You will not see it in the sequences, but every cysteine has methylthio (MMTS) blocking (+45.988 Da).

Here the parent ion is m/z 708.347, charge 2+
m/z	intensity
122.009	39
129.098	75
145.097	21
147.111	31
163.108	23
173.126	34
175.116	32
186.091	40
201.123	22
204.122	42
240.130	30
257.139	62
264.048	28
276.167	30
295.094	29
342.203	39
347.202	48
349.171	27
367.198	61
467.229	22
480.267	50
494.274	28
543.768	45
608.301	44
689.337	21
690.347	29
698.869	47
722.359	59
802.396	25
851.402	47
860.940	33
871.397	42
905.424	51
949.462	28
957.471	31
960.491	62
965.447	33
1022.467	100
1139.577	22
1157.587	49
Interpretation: unassigned
Neutral mass: 1414.679 Da

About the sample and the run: This one is from Heligmosomoides polygyrus bakeri. Sample details: material: excretory-secretory products; time: L4 stage (6 days post infection). Protein cleavage by trypsin. Recorded on LTQ Orbitrap Elite.